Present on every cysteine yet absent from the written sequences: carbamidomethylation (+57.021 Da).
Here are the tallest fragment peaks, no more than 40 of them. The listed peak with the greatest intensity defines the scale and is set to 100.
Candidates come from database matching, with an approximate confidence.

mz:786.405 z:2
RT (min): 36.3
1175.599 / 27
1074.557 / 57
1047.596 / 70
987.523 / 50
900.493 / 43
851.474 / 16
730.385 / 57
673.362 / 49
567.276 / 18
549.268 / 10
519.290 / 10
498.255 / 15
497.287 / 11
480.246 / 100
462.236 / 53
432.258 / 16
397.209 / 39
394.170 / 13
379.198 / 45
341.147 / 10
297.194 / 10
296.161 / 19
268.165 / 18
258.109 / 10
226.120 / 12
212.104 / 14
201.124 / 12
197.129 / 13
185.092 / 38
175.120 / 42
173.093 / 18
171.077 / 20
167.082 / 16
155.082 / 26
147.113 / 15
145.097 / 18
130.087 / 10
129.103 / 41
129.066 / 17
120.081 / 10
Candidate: [Gln->pyro-Glu]-QLATTSSLGGPGSGSLR (confident, 99%)
Modifications: cyclisation to pyroglutamate on the N-terminus; Molecular formula: C65H110N20O25; Explained intensity: 65%; Bonds covered: 10 of 16; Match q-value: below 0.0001; Measured neutral mass: 1570.795 Da
Peak labels:
mz,ion
145.097,internal AT-28
155.082,internal GP
173.093,internal AT
175.120,y1
197.129,a2
201.124,internal SL
212.104,internal GGP
268.165,a3
296.161,b3
379.198,b4-18
397.209,b4
432.258,y4
480.246,b5-18
498.255,b5
519.290,y5
567.276,b6-18
673.362,y7
730.385,y8
900.493,y10
987.523,y11
1074.557,y12
1175.599,y13

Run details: Source organism: Felis catus. Sample conditions: material: brain tissue; health: healthy. Protein digestion was performed with trypsin. The measurements used Q Exactive HF as the mass spectrometer and HCD for fragmentation.